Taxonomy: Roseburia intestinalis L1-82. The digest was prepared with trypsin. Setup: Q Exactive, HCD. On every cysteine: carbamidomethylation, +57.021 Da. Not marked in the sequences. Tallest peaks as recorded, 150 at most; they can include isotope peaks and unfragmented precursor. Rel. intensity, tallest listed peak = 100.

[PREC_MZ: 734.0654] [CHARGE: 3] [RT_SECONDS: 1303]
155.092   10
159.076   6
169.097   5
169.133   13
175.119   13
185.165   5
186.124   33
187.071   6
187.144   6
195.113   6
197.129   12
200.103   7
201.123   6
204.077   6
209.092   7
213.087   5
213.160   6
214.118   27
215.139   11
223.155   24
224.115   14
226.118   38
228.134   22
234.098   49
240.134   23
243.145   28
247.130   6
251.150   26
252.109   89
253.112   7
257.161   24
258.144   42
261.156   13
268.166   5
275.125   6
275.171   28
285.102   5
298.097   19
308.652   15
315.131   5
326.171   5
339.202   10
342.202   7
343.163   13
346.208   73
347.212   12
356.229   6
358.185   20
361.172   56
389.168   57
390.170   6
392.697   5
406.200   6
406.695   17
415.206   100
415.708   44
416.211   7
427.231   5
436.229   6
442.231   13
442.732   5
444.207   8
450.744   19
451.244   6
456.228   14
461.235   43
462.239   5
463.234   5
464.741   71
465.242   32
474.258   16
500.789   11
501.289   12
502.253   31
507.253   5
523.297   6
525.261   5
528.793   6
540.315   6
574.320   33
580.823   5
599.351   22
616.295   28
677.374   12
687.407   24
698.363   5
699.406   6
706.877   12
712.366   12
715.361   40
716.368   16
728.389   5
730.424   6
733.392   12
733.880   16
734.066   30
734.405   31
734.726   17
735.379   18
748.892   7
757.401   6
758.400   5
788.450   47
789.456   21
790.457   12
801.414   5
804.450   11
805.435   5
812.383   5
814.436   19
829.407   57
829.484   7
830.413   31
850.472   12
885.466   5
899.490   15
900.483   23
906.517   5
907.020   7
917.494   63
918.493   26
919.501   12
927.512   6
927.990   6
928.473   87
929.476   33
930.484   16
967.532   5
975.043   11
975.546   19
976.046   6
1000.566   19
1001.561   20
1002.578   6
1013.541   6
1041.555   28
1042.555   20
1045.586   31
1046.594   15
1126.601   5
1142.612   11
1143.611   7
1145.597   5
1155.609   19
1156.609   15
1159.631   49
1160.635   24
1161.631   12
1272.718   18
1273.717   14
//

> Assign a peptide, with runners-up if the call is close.
GGHHLNVNVLNKETLLDAQK
ID confidence: 99%

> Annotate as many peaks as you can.
159.076 (int DA-CO), 185.165 (int VL-CO), 186.124 (int NV-CO), 187.071 (int DA), 187.144 (int TL-CO), 197.129 (int TL-H2O), 200.103 (int AQ), 213.160 (int VL), 214.118 (int NV), 215.139 (int TL), 223.155 (int HL-CO), 224.115 (a3), 228.134 (int LN), 234.098 (b3-H2O), 243.145 (int NK), 247.130 (int HH-CO), 251.150 (int HL), 252.109 (b3), 253.112 (b3 isotope), 257.161 (y2-H2O), 258.144 (y2-NH3), 275.125 (int HH), 275.171 (y2), 308.652 (b6++), 315.131 (int DAQ), 342.202 (int LLD), 346.208 (y3), 347.212 (y3 isotope), 356.229 (int LNK), 358.185 (b7++), 361.172 (a4), 389.168 (b4), 390.170 (b4 isotope), 406.200 (b8-H2O++), 406.695 (b8-NH3++), 415.206 (b8++), 415.708 (b8++ isotope), 416.211 (b8++ 2nd isotope), 427.231 (int NVNV), 444.207 (y4-NH3), 456.228 (b9-NH3++), 461.235 (y4), 462.239 (y4 isotope), 464.741 (b9++), 465.242 (b9++ isotope), 474.258 (a5), 502.253 (b5), 523.297 (y9++), 574.320 (y5), 616.295 (b6), 687.407 (y6), 698.363 (b13-NH3++), 706.877 (b13++), 715.361 (b7), 716.368 (b7 isotope), 728.389 (p-NH3+++), 734.066 (p+++), 734.405 (p+++ isotope), 757.401 (b14++), 788.450 (y7), 789.456 (y7 isotope), 790.457 (y7 2nd isotope), 801.414 (a8), 812.383 (b8-NH3), 829.407 (b8), 830.413 (b8 isotope), 899.490 (y8-H2O), 900.483 (a9), 906.517 (y16++), 907.020 (y16++ isotope), 917.494 (y8), 918.493 (y8 isotope), 919.501 (y8 2nd isotope), 927.990 (b17++), 928.473 (b9), 929.476 (b9 isotope), 930.484 (b9 2nd isotope), 975.043 (y17++), 975.546 (y17++ isotope), 976.046 (y17++ 2nd isotope), 1041.555 (b10), 1042.555 (b10 isotope), 1045.586 (y9), 1046.594 (y9 isotope), 1142.612 (y10-NH3), 1143.611 (y10-NH3 isotope), 1155.609 (b11), 1156.609 (b11 isotope), 1159.631 (y10), 1160.635 (y10 isotope), 1161.631 (y10 2nd isotope), 1272.718 (y11), 1273.717 (y11 isotope)

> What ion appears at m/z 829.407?
m/z: 829.407 | Ion: b8 | Description: the first 8 residues (GGHHLNVN), charge 1+

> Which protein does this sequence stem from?
Formate acetyltransferase (pflB, C7G8N9), residues 705 to 724.

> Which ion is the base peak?
m/z 415.206 corresponds to b8++, i.e. the first 8 residues (GGHHLNVN), charge 2+.